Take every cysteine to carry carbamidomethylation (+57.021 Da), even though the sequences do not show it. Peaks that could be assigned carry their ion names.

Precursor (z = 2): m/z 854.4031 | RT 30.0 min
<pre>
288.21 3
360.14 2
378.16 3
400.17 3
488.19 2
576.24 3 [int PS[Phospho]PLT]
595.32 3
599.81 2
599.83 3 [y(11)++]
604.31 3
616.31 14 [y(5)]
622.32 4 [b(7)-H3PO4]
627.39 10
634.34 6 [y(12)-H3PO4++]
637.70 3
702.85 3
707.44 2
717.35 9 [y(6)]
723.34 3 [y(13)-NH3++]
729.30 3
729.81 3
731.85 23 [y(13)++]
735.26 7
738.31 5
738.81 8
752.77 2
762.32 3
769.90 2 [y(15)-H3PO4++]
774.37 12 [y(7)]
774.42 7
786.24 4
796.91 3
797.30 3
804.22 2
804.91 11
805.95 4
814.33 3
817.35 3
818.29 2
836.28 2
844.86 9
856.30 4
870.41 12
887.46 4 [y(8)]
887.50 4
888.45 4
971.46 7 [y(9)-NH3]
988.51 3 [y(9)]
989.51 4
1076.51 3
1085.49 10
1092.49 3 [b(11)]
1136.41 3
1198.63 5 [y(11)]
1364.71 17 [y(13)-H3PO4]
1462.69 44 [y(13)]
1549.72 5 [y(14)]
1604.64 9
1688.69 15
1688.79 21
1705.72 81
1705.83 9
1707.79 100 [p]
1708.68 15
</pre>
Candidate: ASSPS[Phospho]PLTIGTPESQR - almost certain, 99%
Elemental formula: C68H115N20O29P | Precursor error: +2.3 ppm | Explained intensity: 46% | Cleavages seen: 8 of 15 | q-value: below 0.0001 | Protein: mRNA-decapping enzyme 1A (DCP1A, Q9NPI6) | Position in protein: 521-536 | Taxon: Homo sapiens

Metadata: Material from Homo sapiens was analysed. Sample details: strain: HEK293T; material: cell lysate; extract: TiO2 phosphopeptide enrichment. Protease used: trypsin.